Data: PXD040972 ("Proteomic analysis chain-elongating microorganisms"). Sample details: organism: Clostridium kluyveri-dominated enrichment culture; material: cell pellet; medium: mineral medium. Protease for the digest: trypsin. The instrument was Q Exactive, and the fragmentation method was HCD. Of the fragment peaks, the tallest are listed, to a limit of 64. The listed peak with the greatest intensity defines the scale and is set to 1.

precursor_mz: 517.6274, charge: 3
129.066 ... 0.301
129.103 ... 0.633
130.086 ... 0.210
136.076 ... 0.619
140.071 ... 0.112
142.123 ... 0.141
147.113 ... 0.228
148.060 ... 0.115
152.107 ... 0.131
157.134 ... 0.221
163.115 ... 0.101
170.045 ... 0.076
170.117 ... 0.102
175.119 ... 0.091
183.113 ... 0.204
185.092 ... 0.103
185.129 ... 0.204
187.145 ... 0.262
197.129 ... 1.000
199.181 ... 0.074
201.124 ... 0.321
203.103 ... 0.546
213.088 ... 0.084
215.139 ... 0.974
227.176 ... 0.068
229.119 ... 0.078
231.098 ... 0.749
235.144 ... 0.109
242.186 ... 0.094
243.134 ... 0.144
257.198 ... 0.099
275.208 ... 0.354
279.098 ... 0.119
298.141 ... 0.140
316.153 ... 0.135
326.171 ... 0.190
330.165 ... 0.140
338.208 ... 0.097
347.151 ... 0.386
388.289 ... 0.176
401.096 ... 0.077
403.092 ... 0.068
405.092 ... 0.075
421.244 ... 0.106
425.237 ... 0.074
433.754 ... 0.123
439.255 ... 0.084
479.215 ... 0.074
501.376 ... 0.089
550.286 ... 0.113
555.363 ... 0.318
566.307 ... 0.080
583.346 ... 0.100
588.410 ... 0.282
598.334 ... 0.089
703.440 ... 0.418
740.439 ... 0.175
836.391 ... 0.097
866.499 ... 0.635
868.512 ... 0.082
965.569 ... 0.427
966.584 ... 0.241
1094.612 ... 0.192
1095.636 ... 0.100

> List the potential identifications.
EILTEVYDSLIKK (very strong, 99%)

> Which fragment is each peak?
y1+ 147.11, y2+ 275.21, y3+ 388.29, y4+ 501.38, y5+ 588.41, y6+ 703.44, y7+ 866.50, y7++ 433.75, y8+ 965.57, y9+ 1094.61, y10++ 598.33, b2+ 243.13, y1-H2O+ 129.10, y1-NH3+ 130.09, y2-H2O+ 257.20, y7-NH3++ 425.24, b3-H2O+ 338.21, b4-H2O+ 439.26, a2+ 215.14, int(DSL-H2O) 298.14, int(DSL) 316.15, int(TEV) 330.17, int(YDSL) 479.22, immonium Y 136.08